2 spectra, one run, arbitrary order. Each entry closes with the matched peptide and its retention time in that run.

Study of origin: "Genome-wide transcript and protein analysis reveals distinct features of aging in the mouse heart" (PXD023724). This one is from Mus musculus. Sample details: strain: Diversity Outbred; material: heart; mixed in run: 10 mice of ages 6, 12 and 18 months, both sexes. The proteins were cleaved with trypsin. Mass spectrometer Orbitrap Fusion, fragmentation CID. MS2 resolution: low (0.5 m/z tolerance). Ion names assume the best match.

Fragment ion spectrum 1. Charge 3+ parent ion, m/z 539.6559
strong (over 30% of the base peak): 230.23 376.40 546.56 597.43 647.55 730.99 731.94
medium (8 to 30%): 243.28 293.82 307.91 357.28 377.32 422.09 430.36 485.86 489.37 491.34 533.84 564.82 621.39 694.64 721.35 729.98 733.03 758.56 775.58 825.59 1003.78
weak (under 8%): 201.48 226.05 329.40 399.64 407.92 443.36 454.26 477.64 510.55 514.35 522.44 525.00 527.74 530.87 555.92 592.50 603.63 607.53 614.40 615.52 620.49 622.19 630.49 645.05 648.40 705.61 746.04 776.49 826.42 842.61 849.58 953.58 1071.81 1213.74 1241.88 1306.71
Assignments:
- y_1 +K(tmt), 376.40
- y_2 +I, 489.37
- y_3 +G, 546.56
- y_4 +T, 647.55
- y_5 +Q, 775.58
- y_7 +PM, 1003.78
- y_9^2 +RE, 645.05
- y_9^3, 430.36
- b_1 +(tmt)-V, 329.40
- b_2^2 +R, 243.28
- b_3 +E, 614.40
- b_3^2, 307.91
- b_5 +PM, 842.61
- b_5^2, 422.09
- b_6^2 +Q, 485.86
- b_7 +T, 1071.81
- b_8^2 +G, 564.82
- b_9 +I, 1241.88
- b_9^2, 621.39
- y_4-NH3, 630.49
- y_5-NH3, 758.56
- b_3-NH3, 597.43
- b_5-NH3, 825.59
- b_6-NH3, 953.58
- b_8-H2O^2, 555.92
- p-H2O^3, 533.84
- y_1 iso1, 377.32
- y_4 iso1, 648.40
- y_5 iso1, 776.49
- b_5-NH3 iso1, 826.42
Interpretation: (tmt)-VREPMQTGIK(tmt) [99%]
Eluted at 39.1 min

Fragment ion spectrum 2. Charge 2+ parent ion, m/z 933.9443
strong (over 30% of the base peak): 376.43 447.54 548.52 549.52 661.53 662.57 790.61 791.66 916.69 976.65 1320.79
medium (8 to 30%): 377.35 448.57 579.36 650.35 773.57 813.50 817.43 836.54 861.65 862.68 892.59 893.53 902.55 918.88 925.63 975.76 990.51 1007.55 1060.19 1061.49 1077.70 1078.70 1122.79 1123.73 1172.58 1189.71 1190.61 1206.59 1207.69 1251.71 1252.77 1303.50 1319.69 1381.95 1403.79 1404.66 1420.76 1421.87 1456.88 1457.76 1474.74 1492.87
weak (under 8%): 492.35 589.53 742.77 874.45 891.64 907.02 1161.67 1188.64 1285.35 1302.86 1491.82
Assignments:
- y_1 +K(tmt), 376.43
- y_2 +A, 447.54
- y_3 +T, 548.52
- y_4 +L, 661.53
- y_5 +E, 790.61
- y_6 +A, 861.65
- y_7 +N, 975.76
- y_8 +M(ox), 1122.79
- y_9 +E, 1251.71
- b_7, 892.59
- b_10 +NAE, 1206.59
- b_11 +L, 1319.69
- b_12 +T, 1420.76
- y_5-NH3, 773.57
- y_11-NH3, 1492.87
- b_7-H2O, 874.45
- b_10-H2O, 1188.64
- b_12-NH3, 1403.79
- b_13-NH3, 1474.74
- y_1 iso1, 377.35
- y_2 iso1, 448.57
- y_3 iso1, 549.52
- y_5 iso1, 791.66
- b_12-NH3 iso1, 1404.66
Interpretation: LEDEEEM(ox)NAELTAK(tmt) [99%]
Eluted at 30.6 min